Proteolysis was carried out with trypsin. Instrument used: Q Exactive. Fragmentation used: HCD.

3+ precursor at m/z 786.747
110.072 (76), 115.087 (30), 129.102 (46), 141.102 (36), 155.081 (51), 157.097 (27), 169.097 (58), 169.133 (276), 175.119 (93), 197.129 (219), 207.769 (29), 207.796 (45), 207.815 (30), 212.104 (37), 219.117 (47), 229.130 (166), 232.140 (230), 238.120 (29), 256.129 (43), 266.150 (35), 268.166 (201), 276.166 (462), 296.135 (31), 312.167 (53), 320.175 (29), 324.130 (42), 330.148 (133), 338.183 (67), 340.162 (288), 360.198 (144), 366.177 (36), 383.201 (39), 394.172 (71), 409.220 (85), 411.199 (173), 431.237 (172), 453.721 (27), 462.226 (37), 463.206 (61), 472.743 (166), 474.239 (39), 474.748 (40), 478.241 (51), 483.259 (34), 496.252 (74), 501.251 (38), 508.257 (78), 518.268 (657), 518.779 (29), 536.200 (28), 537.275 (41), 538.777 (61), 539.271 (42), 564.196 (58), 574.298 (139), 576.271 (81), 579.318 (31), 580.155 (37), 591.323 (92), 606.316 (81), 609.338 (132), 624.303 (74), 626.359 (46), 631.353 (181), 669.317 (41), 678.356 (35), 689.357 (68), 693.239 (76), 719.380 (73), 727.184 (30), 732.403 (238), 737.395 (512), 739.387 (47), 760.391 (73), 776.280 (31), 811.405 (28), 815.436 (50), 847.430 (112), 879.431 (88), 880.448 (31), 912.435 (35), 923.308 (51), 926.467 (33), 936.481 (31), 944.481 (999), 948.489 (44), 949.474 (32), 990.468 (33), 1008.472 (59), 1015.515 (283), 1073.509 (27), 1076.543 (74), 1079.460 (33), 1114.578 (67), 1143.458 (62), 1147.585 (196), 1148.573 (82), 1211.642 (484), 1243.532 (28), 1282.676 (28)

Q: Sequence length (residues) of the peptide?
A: A total of 24 residues.

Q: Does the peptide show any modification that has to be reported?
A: No, there is none to report.

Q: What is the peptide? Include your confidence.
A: ISHASLQPGGQAPVAPSAINADTR
Estimated probability: 0.99

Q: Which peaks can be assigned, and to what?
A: immonium H 110.072, int. AP-CO 141.102, int. PG 155.081, int. AP 169.097, int. PV-CO 169.133, y1 175.119, int. PV 197.129, int. PGG 212.104, int. APS-H2O 238.120, int. APS 256.129, int. APV 268.166, y2 276.166, int. SHA 296.135, b3-H2O 320.175, b3 338.183, int. QPGG 340.162, b7-H2O²⁺ 360.198, b4 409.220, int. PGGQA 411.199, y4 462.226, y9²⁺ 472.743, b10²⁺ 474.748, b5-H2O 478.241, int. PSAIN 483.259, b5 496.252, y10²⁺ 508.257, b11²⁺ 538.777, b12²⁺ 574.298, y5 576.271, b6-H2O 591.323, y12²⁺ 606.316, b6 609.338, y6 689.357, b7-H2O 719.380, b7 737.395, y7 760.391, y17²⁺ 811.405, y8 847.430, y9-H2O 926.467, y9 944.481, b10 948.489, y10 1015.515, b11 1076.543, y11 1114.578, b12 1147.585, y12 1211.642, y13 1282.676

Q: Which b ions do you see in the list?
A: b3, b4, b5, b6, b7, b10, b11 and b12.

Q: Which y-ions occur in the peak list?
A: y1, y2, y4, y5, y6, y7, y8, y9, y10, y11, y12, y13 and y17.

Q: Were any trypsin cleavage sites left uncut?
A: No.